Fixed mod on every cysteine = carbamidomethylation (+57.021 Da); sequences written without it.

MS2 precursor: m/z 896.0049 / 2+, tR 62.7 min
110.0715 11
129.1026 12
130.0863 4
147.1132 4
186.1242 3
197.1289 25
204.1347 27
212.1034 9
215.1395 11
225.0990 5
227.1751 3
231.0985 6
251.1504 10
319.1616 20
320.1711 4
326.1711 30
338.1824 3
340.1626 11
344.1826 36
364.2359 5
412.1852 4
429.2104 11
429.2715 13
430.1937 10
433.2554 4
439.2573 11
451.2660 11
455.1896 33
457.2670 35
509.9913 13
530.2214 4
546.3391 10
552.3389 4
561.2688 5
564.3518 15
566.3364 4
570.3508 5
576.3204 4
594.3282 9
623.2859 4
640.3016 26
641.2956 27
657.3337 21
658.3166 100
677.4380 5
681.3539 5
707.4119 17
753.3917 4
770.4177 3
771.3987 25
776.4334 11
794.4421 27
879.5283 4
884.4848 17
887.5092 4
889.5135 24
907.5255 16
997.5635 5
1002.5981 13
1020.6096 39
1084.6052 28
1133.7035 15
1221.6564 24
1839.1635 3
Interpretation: ITEIIHSILLPNQN[+0.9840]GK, 0.99
PTMs: deamidation on N14; Chemical formula: C80H135N21O25; Intensity explained: 84%; Cleavages seen: 13 of 15; Protein match: BPI fold-containing family B member 1 (BPIFB1, Q8TDL5); Location: 426-441; Observed mass: 1789.995 Da; Order not fixed by the main ion series: I1-T2, N12-Q13
Annotation: 147.1132 y1 | 204.1347 y2 | 319.1616 y3 | 561.2688 y5 | 658.3166 y6 | 771.3987 y7 | 884.4848 y8 | 997.5635 y9 | 1084.6052 y10 | 1221.6564 y11 | 215.1395 b2 | 344.1826 b3 | 457.2670 b4 | 570.3508 b5 | 707.4119 b6 | 794.4421 b7 | 907.5255 b8 | 1020.6096 b9 | 1133.7035 b10 | 129.1026 y1-H2O | 130.0863 y1-NH3 | 186.1242 y2-H2O | 429.2104 y4-H2O | 430.1937 y4-NH3 | 641.2956 y6-NH3 | 197.1289 b2-H2O | 326.1711 b3-H2O | 439.2573 b4-H2O | 552.3389 b5-H2O | 776.4334 b7-H2O | 889.5135 b8-H2O | 1002.5981 b9-H2O | 429.2715 a4 | 879.5283 a8 | 212.1034 internal-PN | 225.0990 internal-HS | 227.1751 internal-II | 231.0985 internal-TE | 251.1504 internal-IH | 320.1711 internal-IHS-H2O | 338.1824 internal-IHS | 340.1626 internal-PNQ | 364.2359 internal-IIH | 451.2660 internal-IIHS | 455.1896 internal-PNQN[+0.9840] | 110.0715 imm H

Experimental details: Sample species: Homo sapiens. Which fragmentation method? HCD.